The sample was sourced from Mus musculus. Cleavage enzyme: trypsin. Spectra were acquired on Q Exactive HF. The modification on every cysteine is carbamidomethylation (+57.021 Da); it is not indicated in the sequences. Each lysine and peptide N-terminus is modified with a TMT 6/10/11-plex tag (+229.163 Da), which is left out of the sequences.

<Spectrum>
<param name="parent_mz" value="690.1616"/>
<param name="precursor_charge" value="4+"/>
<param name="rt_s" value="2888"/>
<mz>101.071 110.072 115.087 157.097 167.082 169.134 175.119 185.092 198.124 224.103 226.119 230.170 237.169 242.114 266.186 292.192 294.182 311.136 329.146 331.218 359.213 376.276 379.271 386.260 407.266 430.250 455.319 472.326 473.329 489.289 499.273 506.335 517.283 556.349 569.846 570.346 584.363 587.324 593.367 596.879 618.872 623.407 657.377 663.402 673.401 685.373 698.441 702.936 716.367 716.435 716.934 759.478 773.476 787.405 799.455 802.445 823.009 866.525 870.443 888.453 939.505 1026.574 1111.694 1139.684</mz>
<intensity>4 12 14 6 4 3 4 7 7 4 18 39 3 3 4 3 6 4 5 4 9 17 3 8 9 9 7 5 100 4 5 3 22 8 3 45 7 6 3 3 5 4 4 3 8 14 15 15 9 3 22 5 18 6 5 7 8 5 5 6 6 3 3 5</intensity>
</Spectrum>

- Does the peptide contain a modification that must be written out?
  No, there is none to report.

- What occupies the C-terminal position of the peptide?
  Lysine, K.

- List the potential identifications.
  EASPAPKPPVLVSPSGSPQPK 99%

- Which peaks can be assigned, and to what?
  473.329 y2; 570.346 b7++; 230.170 whole tag; 716.934 b10++; 517.283 b3; 226.119 int. PQ; 773.476 b11++; 376.276 y1; 698.441 y4; 685.373 b5; 430.250 b2; 359.213 b1; 407.266 int. PPVL; 823.009 b12++; 198.124 int. PQ-CO; 455.319 y2-H2O; 185.092 int. SP; 584.363 y3-NH3; 157.097 int. SP-CO; 294.182 int. PPV; 1139.684 b7; 329.146 int. SPSG; 499.273 b3-H2O; 618.872 b8++; 866.525 b13++; 657.377 a5; 331.218 a1; 623.407 int. PAPK; 489.289 a3; 224.103 int. PSG-H2O; 101.071 imm. Q; 167.082 int. SP-H2O; 1026.574 y8; 593.367 int. PPVLVS; 237.169 y2++; 506.335 int. PPVLV; 242.114 int. PSG; 1111.694 a7

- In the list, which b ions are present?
  b1, b2, b3, b5, b7, b8, b10, b11, b12 and b13.

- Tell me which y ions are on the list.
  y1, y2, y4 and y8.

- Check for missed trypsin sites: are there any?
  There are none.

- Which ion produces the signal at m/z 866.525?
  At m/z 866.525 the ion is b13++, which denotes the first 13 residues (EASPAPKPPVLVS), charge 2+.